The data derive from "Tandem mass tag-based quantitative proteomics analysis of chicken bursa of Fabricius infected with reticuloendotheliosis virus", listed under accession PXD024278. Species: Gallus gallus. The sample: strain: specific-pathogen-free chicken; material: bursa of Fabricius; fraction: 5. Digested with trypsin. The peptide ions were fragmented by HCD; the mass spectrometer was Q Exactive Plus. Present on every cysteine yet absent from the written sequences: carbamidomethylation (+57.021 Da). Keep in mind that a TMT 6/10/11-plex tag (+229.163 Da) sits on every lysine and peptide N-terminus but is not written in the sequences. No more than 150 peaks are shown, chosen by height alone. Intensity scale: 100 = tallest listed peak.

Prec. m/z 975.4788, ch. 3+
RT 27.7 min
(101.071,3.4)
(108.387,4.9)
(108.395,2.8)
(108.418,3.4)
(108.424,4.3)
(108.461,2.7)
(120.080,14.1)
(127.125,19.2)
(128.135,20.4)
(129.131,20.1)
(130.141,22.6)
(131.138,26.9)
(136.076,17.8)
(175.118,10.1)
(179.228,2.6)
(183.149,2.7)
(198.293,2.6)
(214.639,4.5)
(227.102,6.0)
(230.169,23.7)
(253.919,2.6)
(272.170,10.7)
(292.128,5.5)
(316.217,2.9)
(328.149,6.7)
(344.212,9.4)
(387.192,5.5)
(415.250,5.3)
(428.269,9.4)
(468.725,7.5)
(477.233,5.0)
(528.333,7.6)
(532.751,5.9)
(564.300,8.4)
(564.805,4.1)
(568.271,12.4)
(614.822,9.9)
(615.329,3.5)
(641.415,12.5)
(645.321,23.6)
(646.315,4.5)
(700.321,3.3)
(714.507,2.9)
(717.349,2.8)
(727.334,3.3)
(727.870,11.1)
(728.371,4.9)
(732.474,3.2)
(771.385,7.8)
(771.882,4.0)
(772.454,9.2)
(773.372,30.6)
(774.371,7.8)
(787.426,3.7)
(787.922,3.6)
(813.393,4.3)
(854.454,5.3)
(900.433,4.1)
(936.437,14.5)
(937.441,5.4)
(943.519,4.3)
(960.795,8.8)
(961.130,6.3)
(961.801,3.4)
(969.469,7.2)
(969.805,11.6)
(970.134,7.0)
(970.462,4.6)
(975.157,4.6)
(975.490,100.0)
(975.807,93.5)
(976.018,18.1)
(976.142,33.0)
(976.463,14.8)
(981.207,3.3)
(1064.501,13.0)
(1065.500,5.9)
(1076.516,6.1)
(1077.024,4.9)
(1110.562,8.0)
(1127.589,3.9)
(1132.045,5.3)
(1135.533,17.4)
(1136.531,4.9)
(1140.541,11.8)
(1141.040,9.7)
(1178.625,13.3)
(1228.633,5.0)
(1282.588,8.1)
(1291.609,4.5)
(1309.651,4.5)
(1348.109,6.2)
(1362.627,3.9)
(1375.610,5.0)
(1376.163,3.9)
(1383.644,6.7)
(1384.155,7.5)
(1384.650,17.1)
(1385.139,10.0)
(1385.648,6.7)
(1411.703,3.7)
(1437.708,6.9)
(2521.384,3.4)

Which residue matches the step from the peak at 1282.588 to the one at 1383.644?
gap=101.056; residue=threonine (T); residue mass=101.048

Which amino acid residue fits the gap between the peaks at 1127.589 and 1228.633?
The observed gap, 101.044, agrees with the residue mass of threonine (T), 101.048.

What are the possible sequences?
NWDQYQAFTSPETPLSLCERPR (0.99)

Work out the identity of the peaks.
  175.118 y1
  272.170 y2
  428.269 y3
  214.639 y3^2
  717.349 y5
  1127.589 y9
  564.300 y9^2
  1228.633 y10
  614.822 y10^2
  727.870 y12^2
  771.385 y13^2
  1076.516 y18^2
  1140.541 y19^2
  344.212 b1
  645.321 b3
  773.372 b4
  936.437 b5
  1064.501 b6
  1135.533 b7
  1282.588 b8
  1383.644 b9
  700.321 y5-NH3
  813.393 y6-NH3
  900.433 y7-NH3
  1110.562 y9-NH3
  1437.708 y12-NH3
  1132.045 y19-NH3^2
  316.217 a1
  969.469 parent-H2O^3
  227.102 int. PE
  292.128 int. QY
  328.149 int. PET
  101.071 immonium Q
  120.080 immonium F
  136.076 immonium Y
  230.169 intact tag
  127.125 reporter ion
  128.135 reporter ion
  129.131 reporter ion
  130.141 reporter ion
  131.138 reporter ion
  564.805 y9^2 iso1
  728.371 y12^2 iso1
  771.882 y13^2 iso1
  774.371 b4 iso1
  937.441 b5 iso1
  969.805 parent-H2O^3 iso1
  970.134 parent-H2O^3 iso2
  970.462 parent-H2O^3 iso3
  1065.500 b6 iso1
  1077.024 y18^2 iso1
  1136.531 b7 iso1
  1141.040 y19^2 iso1
Looks chimeric with: GQILMPNIGYGSNK (2+, m/z 975.55): b2 415.250, b3 528.333, b4 641.415, b5 772.454, y6 854.454, y9 1178.625